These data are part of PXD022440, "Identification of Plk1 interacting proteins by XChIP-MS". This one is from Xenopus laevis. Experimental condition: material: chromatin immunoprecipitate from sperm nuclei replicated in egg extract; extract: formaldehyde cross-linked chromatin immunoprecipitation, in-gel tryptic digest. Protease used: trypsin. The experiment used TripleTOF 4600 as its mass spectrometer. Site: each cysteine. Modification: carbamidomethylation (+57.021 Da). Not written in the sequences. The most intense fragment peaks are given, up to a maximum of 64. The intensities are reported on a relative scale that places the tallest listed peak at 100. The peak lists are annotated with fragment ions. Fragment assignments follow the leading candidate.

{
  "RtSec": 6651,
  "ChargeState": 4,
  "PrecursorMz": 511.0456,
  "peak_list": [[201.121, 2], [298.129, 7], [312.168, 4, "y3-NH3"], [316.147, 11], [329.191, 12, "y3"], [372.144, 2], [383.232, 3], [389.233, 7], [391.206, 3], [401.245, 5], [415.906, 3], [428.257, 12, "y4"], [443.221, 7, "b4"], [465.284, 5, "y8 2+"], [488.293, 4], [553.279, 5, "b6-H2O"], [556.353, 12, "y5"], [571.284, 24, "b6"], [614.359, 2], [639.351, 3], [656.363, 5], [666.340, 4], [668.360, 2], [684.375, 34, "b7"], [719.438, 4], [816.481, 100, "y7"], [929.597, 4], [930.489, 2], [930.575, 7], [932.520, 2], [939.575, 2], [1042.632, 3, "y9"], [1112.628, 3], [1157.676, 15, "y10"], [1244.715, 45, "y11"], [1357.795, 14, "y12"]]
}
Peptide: KAQDAGLLSDIIPYKVPGR (99%)
Modifications: none
Monoisotopic mass: 2040.1368 Da
Intensity explained: 77%
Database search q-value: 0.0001
Measured neutral mass: 2040.153 Da
Stretches of unproven order: K1-D4, A5-G6, P13-Y14, P17-R19